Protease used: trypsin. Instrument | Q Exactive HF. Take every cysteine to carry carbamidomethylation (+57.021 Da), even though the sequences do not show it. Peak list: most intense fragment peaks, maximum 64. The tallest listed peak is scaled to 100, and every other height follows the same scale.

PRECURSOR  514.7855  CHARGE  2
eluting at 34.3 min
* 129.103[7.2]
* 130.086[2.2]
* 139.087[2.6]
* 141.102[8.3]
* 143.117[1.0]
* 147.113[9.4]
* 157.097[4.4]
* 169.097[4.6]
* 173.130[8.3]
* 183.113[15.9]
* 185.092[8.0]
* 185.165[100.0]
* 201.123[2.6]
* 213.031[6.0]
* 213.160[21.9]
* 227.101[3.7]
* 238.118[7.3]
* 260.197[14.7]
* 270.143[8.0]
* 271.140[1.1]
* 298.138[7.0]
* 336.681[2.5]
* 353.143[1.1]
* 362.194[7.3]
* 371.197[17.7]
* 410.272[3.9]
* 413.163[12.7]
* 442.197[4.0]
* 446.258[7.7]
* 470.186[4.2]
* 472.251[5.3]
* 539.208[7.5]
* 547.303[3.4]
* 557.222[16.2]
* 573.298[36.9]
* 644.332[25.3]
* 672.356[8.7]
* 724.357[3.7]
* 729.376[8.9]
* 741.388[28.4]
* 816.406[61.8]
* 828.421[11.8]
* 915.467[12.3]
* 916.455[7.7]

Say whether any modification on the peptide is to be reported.
No reportable modification.

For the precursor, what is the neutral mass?
Evaluating 2 × (m/z − 1.00728) gives 1027.556 Da.

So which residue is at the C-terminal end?
K, lysine.

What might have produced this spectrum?
LVSGPEADIK
Confidence in the match: confident, 99%

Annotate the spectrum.
- y1-H2O, 129.103
- y1-NH3, 130.086
- y1, 147.113
- a2, 185.165
- b2, 213.160
- internal PE, 227.101
- y2, 260.197
- internal PEA, 298.138
- y6(2+), 336.681
- internal PEAD, 413.163
- y4, 446.258
- y6, 672.356
- y7, 729.376
- y8, 816.406
- y9, 915.467

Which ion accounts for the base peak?
m/z 185.165 represents a2, namely the first 2 residues (LV), charge 1+, minus CO.

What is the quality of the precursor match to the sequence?
Against the calculated m/z of 514.7848, the error is +1.4 ppm.